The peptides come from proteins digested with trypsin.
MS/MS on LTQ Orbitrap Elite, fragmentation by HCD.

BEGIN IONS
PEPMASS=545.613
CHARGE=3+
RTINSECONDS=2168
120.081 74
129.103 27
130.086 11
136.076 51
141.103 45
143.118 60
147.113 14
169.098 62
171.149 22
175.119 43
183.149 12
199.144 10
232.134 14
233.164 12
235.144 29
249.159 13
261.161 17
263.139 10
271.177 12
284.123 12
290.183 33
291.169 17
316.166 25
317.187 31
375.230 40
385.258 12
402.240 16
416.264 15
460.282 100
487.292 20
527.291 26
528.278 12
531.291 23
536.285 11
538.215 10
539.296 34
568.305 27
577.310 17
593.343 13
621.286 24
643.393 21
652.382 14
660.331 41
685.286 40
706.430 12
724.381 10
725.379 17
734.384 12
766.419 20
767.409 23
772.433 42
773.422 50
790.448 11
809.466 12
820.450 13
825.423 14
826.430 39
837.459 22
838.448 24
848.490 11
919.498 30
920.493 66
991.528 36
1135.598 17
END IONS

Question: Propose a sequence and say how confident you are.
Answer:
1. RPLGDINAIFDEM[+15.9949]K [firm]

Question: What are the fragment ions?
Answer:
immonium F 120.081
y1-H2O 129.103
y1-NH3 130.086
y1 147.113
b3-H2O^2 175.119
y4 538.215
b5 539.296
y5-CH4SO 621.286
b6 652.382
y5 685.286
b7 766.419
a8 809.466
b8 837.459

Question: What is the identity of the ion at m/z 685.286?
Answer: m/z 685.286 = y5; the last 5 residues (FDEMK), charge 1+.

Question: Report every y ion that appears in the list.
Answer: y1, y4 and y5.